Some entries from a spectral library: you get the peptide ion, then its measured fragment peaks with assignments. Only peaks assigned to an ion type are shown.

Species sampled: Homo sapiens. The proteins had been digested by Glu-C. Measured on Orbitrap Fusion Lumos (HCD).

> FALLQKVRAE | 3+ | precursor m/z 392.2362
84.045 6 imm. E-H2O
84.081 21 imm. K-NH3
86.097 29 imm. L/I
101.071 4 imm. Q
102.055 3 imm. E
112.087 2 imm. R-NH3
120.081 100 imm. F
130.050 4 y1-H2O
148.061 6 y1
191.118 15 a2
219.113 12 b2
332.197 2 b3
356.709 7 y6-H2O++
357.205 6 y6-NH3++
365.714 2 y6++
375.200 7 y3
422.257 8 y7++
474.267 17 y4
602.362 27 y5
712.411 1 y6-H2O
713.395 7 y6-NH3
730.420 26 y6
843.504 11 y7
Est. probability: 0.99

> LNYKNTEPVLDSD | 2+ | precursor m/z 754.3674
102.055 12 imm. E
134.045 19 y1
136.076 72 imm. Y
200.140 19 a2
203.067 86 y2-H2O
211.108 18 b2-NH3
221.078 100 y2
228.135 76 b2
310.213 22 internal-PVL
316.152 24 internal-LDS
318.094 41 y3-H2O
336.106 30 y3
391.200 17 b3
425.242 71 internal-PVLD
431.180 34 y4-H2O
432.218 11 b7++
449.190 31 y4
473.237 14 internal-KNTE
480.742 15 b8++
512.272 14 internal-PVLDS
633.338 21 b5
645.312 61 y6
734.388 20 b6
835.436 11 a7
845.419 19 b7-H2O
846.407 12 b7-NH3
863.429 54 b7
1042.533 18 b9-NH3
1059.550 52 b9
1060.551 55 b9 isotope
1172.632 12 b10
Est. probability: 0.99

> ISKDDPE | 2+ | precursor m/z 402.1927
84.045 5 imm. E-H2O
84.081 12 imm. K-NH3
86.097 100 imm. L/I
102.055 5 imm. E
130.050 5 y1-H2O
148.061 8 y1
173.129 5 a2
183.113 2 b2-H2O
198.124 2 internal-SK-H2O
201.123 2 b2
213.087 1 internal-DP
216.135 8 internal-SK
227.103 4 y2-H2O
245.114 35 y2
280.140 2 b5++
313.151 4 internal-SKD-H2O
328.115 1 internal-DDP
331.162 6 internal-SKD
342.130 1 y3-H2O
359.157 8 internal-KDD
360.141 4 y3
444.246 2 b4
446.189 42 internal-SKDD
541.262 2 b5-H2O
559.273 7 b5
603.263 5 y5
672.284 4 y6-H2O
690.295 28 y6
Est. probability: 0.99

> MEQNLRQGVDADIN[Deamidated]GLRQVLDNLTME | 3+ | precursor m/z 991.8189
129.102 59 internal-GV-CO
130.050 14 y1-H2O
148.060 74 y1
157.097 18 internal-GV
228.135 14 internal-NL
233.095 31 a2
261.090 14 b2
279.101 100 y2
343.163 10 internal-LDN
380.149 21 y3
586.282 11 b10++
670.800 10 b12-NH3++
679.311 21 b12++
679.812 23 b12++ isotope
772.375 17 b6
956.469 19 b17++
1020.505 18 b18++
1070.033 35 b19++
1126.573 51 b20++
1171.549 39 b10
1175.568 12 b21-NH3++
1184.089 90 b21++
1241.110 94 b22++
1297.651 68 b23++
1339.169 56 b24-H2O++
1348.178 31 b24++
1348.677 77 y24-NH3++
1357.613 69 b12
1585.726 47 b14
Est. probability: 0.90

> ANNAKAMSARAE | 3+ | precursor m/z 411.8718
87.056 7 imm. N
102.055 11 imm. E
104.053 14 imm. M
112.087 4 imm. R-NH3
130.050 15 y1-H2O
131.082 5 internal-SA-CO
141.066 21 internal-SA-H2O
148.061 21 y1
158.093 15 a2
159.077 7 internal-SA
169.062 25 b2-NH3
186.088 23 b2
200.140 25 internal-AK
219.098 5 y2
229.094 10 internal-NN
283.105 10 b3-NH3
300.132 10 b3
314.183 4 internal-NAK
315.179 4 internal-SAR
354.144 4 b4-NH3
358.173 5 y3-NH3
375.200 9 y3
385.221 6 internal-NAKA
432.226 14 y8++
446.238 23 y4
467.745 5 y9++
482.238 4 b5-NH3
515.260 4 y5-H2O
516.253 4 y10-NH3++
524.767 11 y10++
533.271 91 y5
535.269 4 b11-NH3++
553.278 8 b6-NH3
570.303 6 b6
573.275 7 y11-NH3++
581.789 6 y11++
664.312 50 y6
717.339 6 y7-H2O
735.349 100 y7
863.444 21 y8
934.477 4 y9
Est. probability: 0.99